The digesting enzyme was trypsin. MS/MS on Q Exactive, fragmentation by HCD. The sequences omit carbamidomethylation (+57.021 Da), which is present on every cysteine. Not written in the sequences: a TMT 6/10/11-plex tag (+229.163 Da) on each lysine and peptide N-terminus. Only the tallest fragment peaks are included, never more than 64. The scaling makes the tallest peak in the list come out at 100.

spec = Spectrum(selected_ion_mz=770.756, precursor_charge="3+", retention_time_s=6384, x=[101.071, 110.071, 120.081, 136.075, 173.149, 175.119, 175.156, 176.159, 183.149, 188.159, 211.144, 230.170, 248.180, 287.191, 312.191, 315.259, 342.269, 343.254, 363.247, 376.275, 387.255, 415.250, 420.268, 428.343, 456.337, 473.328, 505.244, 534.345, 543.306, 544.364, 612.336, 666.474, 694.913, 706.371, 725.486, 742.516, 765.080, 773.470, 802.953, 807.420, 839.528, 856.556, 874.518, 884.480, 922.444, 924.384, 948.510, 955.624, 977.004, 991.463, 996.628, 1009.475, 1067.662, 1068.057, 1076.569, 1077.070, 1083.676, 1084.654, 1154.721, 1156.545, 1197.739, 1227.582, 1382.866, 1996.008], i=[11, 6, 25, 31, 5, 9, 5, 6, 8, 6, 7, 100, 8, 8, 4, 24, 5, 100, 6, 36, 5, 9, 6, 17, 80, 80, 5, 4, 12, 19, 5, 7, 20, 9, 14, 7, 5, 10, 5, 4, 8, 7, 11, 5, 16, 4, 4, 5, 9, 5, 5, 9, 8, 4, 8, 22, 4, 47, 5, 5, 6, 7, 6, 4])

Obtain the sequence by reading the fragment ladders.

The 3+ precursor ion, m/z 770.756, has neutral mass 2309.246 Da.

Here is the y series, read from the C-terminus and starting from water plus a proton (19.018):
y1 376.275: +357.257 = K(+229.16)
y ion 742.516: +366.241 = residues left unassigned
y ion 856.556: +114.040 = N
y ion 955.624: +99.068 = V
y ion 1083.676: +128.052 = Q
y ion 1154.721: +71.045 = A
Subtracting the last y ion from MH+: 1155.53 = residues left unassigned

b series | from N-terminus | start H+ (1.007):
b1 287.191: +286.184 = G with the terminal +229.16
b2 415.250: +128.059 = Q
b3 543.306: +128.056 = Q
b4 706.371: +163.065 = Y
b5 807.420: +101.049 = T
b6 922.444: +115.024 = D
b7 1009.475: +87.031 = S
b8 1156.545: +147.070 = F
b9 1227.582: +71.037 = A

Sequence with mass gaps: GQQYTDSFAQVN<gap 366.241>K.

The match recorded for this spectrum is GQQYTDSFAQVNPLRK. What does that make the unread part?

366.241 = PLR (calculated 366.238)
Calculated mass 2309.253 Da; observed 2309.246 Da.

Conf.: very strong, 99%
Fragment matches: 101.071 -> imm Q; 120.081 -> imm F; 136.075 -> imm Y; 230.170 -> whole tag; 287.191 -> b1; 363.247 -> y4-NH3 2+; 376.275 -> y1; 387.255 -> a2; 415.250 -> b2; 420.268 -> y5-NH3 2+; 543.306 -> b3; 694.913 -> y10 2+; 706.371 -> b4; 725.486 -> y4-NH3; 742.516 -> y4; 765.080 -> parent-NH3 3+; 802.953 -> y12 2+; 807.420 -> b5; 839.528 -> y5-NH3; 856.556 -> y5; 884.480 -> y13 2+; 922.444 -> b6; 948.510 -> y14 2+; 955.624 -> y6; 991.463 -> b7-H2O; 1009.475 -> b7; 1083.676 -> y7; 1154.721 -> y8; 1156.545 -> b8; 1227.582 -> b9